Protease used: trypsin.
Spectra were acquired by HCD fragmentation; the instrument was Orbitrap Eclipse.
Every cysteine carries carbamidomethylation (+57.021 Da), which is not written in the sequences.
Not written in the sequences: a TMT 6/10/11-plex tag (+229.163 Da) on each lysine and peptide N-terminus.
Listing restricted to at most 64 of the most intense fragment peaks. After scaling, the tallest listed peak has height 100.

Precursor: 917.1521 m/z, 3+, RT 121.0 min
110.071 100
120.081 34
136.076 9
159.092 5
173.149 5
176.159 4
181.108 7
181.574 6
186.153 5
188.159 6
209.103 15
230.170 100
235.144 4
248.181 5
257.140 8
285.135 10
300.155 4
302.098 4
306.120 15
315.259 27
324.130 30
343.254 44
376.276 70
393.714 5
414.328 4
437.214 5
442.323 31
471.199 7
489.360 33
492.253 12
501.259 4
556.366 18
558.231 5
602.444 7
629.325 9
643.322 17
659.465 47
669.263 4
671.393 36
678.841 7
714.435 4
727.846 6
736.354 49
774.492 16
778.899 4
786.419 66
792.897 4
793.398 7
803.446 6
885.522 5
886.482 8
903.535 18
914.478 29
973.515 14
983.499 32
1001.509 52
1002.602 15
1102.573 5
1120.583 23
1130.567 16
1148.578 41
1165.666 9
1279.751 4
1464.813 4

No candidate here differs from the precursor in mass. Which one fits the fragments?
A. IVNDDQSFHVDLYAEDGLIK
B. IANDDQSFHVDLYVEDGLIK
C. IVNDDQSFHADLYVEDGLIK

C: IVNDDQSFHADLYVEDGLIK.

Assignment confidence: very high, 99%
Explained peaks: intact tag (230.170), Imm-H (110.071), y1 (376.276), b5 (786.419), b7 (1001.509), b11²⁺ (736.354), y4 (659.465), b1 (343.254), b8 (1148.578), b4 (671.393), Imm-F (120.081), y2 (489.360), b7-H2O (983.499), b2 (442.323), int. HAD (324.130), b6 (914.478), a1 (315.259), a8 (1120.583), y6 (903.535), b3 (556.366), b9²⁺ (643.322), b8-H2O (1130.567), y5 (774.492), int. HA (209.103), y7 (1002.602), y15-H2O²⁺ (973.515), int. FH (285.135), y8 (1165.666), Imm-Y (136.076), a6 (886.482), int. FH-CO (257.140), y3 (602.444), int. FHAD (471.199), int. HA-CO (181.108), b10²⁺ (678.841), b12²⁺ iso1 (793.398), b11-NH3²⁺ (727.846), int. HADL (437.214), y6-H2O (885.522), a2 (414.328), int. EDG (302.098), b12²⁺ (792.897), int. ADL (300.155), y11 (1464.813)